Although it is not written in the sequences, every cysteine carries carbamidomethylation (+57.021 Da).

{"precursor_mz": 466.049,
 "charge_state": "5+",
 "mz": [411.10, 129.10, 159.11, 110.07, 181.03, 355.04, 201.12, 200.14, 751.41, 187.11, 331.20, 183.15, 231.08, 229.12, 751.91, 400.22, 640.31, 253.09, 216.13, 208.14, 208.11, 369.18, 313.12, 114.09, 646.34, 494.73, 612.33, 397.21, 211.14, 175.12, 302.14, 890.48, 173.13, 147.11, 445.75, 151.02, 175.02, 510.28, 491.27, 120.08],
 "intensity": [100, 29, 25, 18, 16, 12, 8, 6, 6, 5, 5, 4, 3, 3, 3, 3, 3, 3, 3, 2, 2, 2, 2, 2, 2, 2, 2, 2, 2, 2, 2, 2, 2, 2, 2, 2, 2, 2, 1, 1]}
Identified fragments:
110.07  immonium H
129.10  y1-18
147.11  y1
173.13  a2
201.12  b2
216.13  y2-18
331.20  y3
397.21  b4-18
400.22  y4-98
445.75  y8-98^2
494.73  y8^2
646.34  y12-98^2
751.41  y14-98^2
890.48  y8-98
Likeliest peptide: ISVDIAKPIADSKPQHKS(+79.97)PSK
Estimated confidence: fairly confident
Mods: phosphorylation on S18; Monoisotopic mass: 2325.2094 Da; Intensity explained: 29%; Cleavages seen: 4 of 20; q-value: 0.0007; Taxon: Neurospora crassa

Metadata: The material is from Neurospora crassa. Digestion was done with trypsin. Mass spectrometer: Q Exactive.